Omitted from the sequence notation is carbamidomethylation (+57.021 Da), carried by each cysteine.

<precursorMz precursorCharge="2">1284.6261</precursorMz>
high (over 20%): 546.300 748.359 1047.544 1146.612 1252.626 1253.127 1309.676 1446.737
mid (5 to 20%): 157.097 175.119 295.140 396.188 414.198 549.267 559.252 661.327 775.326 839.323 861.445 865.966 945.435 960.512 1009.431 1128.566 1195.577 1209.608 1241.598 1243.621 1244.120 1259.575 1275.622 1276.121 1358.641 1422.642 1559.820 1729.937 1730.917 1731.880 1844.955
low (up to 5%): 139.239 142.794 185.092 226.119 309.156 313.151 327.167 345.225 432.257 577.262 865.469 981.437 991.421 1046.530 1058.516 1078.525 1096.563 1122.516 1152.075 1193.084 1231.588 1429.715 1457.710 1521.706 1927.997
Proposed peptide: SPQTYM(ox)DGLLHYVSVISDNSGLR
Match probability: 0.99
Mods: oxidation on M6
Elemental formula: C111H174N30O38S
Calculated mass: 2567.2326 Da
Error: +2.0 ppm
Matched intensity: 87%
From protein: Laminin subunit alpha-3 (LAMA3, Q16787)
Location: 2839-2861
Organism: Homo sapiens
Neutral mass: 2567.238 Da
Stretches of unproven order: S1-P2, G8-L9, G21-L22
Peak annotations: 157.097: a2, 175.119: y1, 185.092: b2, 226.119: internal PQ, 295.140: b3-H2O, 309.156: internal PQT-H2O, 313.151: b3, 327.167: internal PQT, 345.225: y3, 396.188: b4-H2O, 414.198: b4, 432.257: y4, 546.300: y5, 549.267: a5, 559.252: b5-H2O, 577.262: b5, 661.327: y6, 748.359: y7, 775.326: b7-CH4SO, 839.323: b7, 861.445: y8, 865.469: y16(2+), 865.966: y16(2+) M+1, 945.435: b9-CH4SO, 960.512: y9, 981.437: a9, 991.421: b9-H2O, 1009.431: b9, 1047.544: y10, 1058.516: b10-CH4SO, 1122.516: b10, 1146.612: y11, 1195.577: b11-CH4SO, 1252.626: parent-CH4SO(2+), 1253.127: parent-CH4SO(2+) M+1, 1259.575: b11, 1275.622: parent-H2O(2+), 1276.121: parent-NH3(2+), 1309.676: y12, 1358.641: b12-CH4SO, 1422.642: b12, 1429.715: y13-NH3, 1446.737: y13, 1457.710: b13-CH4SO, 1521.706: b13, 1559.820: y14, 1729.937: y16, 1844.955: y17, 1927.997: y18-CH4SO

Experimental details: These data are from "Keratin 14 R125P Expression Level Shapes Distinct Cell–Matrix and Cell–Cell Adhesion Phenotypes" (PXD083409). The sample was sourced from Homo sapiens. Sample conditions: material: integrin adhesion complexes from keratinocytes; time: 72 h culture; extract: DTBP-crosslinked integrin adhesion complex isolation, in-gel trypsin digestion. The digest was prepared with trypsin. Measured on Q Exactive HF.